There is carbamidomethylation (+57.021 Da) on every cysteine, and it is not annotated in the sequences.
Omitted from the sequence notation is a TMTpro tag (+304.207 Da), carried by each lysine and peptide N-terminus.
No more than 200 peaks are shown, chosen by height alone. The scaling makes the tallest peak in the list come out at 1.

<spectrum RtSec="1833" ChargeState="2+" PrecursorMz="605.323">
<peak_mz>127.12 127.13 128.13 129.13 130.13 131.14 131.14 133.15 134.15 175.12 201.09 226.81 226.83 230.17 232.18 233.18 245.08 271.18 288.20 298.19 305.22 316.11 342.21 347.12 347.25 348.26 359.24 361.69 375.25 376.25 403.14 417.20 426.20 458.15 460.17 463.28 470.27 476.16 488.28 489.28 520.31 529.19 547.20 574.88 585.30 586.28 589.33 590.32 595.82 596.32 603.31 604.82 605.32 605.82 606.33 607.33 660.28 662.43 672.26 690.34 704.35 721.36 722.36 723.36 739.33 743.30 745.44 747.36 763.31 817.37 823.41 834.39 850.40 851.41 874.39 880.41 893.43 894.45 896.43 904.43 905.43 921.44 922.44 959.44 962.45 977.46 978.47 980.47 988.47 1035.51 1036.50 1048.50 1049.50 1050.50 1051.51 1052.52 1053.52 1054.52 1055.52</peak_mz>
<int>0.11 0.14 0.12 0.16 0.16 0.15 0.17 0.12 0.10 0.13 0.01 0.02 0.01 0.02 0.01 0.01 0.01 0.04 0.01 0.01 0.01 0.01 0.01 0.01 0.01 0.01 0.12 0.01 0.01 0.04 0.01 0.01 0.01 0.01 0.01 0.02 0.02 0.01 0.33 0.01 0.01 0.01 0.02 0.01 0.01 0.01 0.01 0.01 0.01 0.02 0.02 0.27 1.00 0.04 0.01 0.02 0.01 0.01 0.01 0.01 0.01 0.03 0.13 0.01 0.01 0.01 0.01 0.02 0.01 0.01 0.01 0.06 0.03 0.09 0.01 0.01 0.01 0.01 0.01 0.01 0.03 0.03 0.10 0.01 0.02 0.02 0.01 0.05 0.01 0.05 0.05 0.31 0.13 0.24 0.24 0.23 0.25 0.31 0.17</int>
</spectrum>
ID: ASGSDEAIR [0.99]
Chemical formula: C43[13C]7H85N13[15N]2O19
Matched intensity: 57%
Cleavages seen: 8 of 8
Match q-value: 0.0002
From protein: Large ribosomal subunit assembly factor BipA (typA, Q6MRF0)
Protein's organism: Bdellovibrio bacteriovorus
Residues whose order the peaks leave open: none
Interpreted peaks: 605.32 precursor++; 488.28 y4+; 131.14 reporter; 130.13 reporter; 129.13 reporter; 131.14 reporter; 127.13 reporter; 175.12 y1+; 722.36 b5+; 128.13 reporter; 133.15 reporter; 359.24 y3+; 127.12 reporter; 922.44 b7+; 134.15 reporter; 851.41 b6+; 834.39 y8+; 376.25 b1+; 271.18 y2-NH3+; 605.82 precursor++ M+1; 596.32 precursor-H2O++; 747.36 y7+; 463.28 b2+; 607.33 b4+; 470.27 y4-H2O+; 603.31 y5+; 342.21 y3-NH3+; 823.41 a6+; 894.45 a7+; 288.20 y2+; 348.26 a1+; 586.28 y5-NH3+; 690.34 y6+; 520.31 b3+; 347.12 SGSD internal; 817.37 y8-NH3+; 305.22 cleaved tag; 585.30 y5-H2O+; 489.28 y4+ M+1; 904.43 b7-H2O+; 403.14 SDEA internal; 316.11 DEA internal; 704.35 b5-H2O+; 589.33 b4-H2O+; 723.36 b5+ M+1

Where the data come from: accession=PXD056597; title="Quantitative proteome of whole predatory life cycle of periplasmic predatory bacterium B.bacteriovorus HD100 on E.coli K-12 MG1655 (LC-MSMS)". The biological material was derived from Bdellovibrio bacteriovorus HD100. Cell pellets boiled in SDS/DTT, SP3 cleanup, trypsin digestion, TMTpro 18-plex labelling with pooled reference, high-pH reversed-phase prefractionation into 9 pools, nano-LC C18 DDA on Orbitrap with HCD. Conditions of this sample: strain: HD100 and K-12 MG1655; material: cell pellet; genotype: wild type; medium: Ca/HEPES buffer. Cleavage enzyme: trypsin. The measurements were made on Orbitrap Fusion Lumos.